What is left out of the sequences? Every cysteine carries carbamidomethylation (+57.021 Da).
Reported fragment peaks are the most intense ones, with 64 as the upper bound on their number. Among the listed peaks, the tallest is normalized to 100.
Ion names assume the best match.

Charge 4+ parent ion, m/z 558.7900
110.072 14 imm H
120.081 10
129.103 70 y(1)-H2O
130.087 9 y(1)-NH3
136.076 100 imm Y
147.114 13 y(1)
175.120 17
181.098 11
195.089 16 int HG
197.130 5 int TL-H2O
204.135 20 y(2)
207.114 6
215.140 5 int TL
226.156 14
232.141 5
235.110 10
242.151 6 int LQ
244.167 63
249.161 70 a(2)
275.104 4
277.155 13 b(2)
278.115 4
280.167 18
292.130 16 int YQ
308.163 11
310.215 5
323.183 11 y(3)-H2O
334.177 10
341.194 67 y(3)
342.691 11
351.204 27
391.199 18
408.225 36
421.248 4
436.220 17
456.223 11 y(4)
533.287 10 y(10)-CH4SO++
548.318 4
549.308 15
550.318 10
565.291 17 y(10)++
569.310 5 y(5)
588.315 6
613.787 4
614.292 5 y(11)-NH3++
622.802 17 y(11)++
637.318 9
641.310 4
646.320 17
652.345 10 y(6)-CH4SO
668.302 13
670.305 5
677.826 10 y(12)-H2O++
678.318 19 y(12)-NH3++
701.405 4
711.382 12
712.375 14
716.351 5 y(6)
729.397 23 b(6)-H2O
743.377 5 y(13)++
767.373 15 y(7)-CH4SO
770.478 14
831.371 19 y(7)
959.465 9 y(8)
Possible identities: {"LYQQTLLQDGLKDM[+15.9949]LDHGK": "99%"}
Monoisotopic mass: 2231.1256 Da; Precursor error: +2.4 ppm; Matched intensity: 59%; Protein match: Kelch-like protein 40 (KLHL40, Q2TBA0); Position in protein: 13-31; Taxon: Homo sapiens; Residues the ladder does not order: L1-Y2, Q3-L6, L7-Q8, G10-L11

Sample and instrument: organism=Homo sapiens. The protease used was trypsin. Fragmentation method: HCD.